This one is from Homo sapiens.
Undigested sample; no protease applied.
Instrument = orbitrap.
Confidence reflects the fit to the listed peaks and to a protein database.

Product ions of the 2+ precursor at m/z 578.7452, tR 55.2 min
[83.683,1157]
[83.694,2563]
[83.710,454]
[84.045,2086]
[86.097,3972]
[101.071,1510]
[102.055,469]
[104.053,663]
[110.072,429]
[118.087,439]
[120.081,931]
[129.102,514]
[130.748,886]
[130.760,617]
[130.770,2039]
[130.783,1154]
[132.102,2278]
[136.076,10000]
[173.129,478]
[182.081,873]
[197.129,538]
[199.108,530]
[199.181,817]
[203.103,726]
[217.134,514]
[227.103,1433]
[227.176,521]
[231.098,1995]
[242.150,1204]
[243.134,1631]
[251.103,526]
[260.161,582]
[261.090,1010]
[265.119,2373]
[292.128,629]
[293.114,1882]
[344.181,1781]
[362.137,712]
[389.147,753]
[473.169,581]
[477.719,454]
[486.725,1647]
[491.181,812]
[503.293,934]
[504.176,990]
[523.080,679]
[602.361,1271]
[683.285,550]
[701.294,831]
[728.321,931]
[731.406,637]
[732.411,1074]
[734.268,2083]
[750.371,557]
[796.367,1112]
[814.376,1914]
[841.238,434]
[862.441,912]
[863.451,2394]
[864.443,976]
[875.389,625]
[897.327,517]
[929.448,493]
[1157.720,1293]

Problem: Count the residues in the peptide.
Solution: Peptide length = 9 residues.

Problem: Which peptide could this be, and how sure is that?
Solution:
1) TEMEQDYQL (99%)

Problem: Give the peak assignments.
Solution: {"84.045": "Imm-E-H2O", "86.097": "Imm-L/I", "101.071": "Imm-Q", "102.055": "Imm-E", "104.053": "Imm-M", "132.102": "y1", "136.076": "Imm-Y", "203.103": "a2", "231.098": "b2", "242.150": "y2-H2O", "243.134": "y2-NH3", "260.161": "y2", "362.137": "b3", "389.147": "internal MEQ", "473.169": "b4-H2O", "491.181": "b4", "504.176": "internal MEQD", "734.268": "b6", "897.327": "b7"}

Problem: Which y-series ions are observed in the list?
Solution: y1 and y2.

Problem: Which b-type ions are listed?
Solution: b2, b3, b4, b6 and b7.

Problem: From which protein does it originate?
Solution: Serglycin (SRGN, P10124), residues 114 to 122.

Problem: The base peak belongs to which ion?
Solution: At m/z 136.076 the ion is Imm-Y, which denotes the immonium ion of tyrosine.